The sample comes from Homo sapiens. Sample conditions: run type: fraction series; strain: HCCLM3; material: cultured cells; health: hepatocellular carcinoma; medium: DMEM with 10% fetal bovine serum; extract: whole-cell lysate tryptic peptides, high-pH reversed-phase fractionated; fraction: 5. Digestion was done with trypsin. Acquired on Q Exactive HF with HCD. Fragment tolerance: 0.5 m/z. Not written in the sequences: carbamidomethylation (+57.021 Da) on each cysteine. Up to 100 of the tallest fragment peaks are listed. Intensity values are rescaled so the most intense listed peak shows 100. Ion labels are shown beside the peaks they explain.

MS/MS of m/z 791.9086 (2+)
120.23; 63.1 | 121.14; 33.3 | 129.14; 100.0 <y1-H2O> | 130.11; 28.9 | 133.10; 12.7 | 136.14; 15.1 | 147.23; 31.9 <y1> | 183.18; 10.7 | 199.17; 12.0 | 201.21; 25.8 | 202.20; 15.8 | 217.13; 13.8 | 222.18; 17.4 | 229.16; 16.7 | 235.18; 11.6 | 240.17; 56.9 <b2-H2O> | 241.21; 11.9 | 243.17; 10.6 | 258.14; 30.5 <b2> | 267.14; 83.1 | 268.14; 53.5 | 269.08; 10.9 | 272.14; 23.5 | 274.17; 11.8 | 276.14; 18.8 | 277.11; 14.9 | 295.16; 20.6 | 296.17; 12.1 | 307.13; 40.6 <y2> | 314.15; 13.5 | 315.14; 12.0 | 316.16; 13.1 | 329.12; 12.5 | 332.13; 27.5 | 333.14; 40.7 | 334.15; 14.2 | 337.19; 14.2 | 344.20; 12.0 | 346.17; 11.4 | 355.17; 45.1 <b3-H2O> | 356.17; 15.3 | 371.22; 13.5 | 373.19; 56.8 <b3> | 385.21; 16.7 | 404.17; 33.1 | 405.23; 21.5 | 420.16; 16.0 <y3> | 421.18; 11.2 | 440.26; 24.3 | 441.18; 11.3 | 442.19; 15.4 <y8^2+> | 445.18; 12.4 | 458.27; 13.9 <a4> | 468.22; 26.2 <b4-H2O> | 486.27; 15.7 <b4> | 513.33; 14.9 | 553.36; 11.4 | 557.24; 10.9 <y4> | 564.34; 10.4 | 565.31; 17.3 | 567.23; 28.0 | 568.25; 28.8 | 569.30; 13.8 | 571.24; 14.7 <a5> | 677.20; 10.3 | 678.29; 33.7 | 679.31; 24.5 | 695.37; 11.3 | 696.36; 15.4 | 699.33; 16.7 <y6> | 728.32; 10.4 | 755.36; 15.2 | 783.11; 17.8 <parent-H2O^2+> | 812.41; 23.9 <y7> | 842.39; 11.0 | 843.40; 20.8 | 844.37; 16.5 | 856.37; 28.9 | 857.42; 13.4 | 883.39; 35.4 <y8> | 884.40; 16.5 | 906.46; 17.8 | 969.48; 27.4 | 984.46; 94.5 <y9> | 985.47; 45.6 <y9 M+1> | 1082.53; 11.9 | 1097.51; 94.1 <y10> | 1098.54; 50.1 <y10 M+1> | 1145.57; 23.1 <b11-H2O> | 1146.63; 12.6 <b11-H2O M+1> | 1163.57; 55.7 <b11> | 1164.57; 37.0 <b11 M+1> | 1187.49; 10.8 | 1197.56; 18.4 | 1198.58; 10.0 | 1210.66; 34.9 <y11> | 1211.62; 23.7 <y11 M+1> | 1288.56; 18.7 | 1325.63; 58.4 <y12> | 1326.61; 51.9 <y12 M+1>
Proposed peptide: EKDILTAIAADLCK + a sodium ion in place of a proton (+21.982 Da) (site open)
Chance of being right: 90%
Source protein: Aldehyde dehydrogenase family 3 member A2 (ALDH3A2, P51648); Position in protein: 38-51; Taxon: Homo sapiens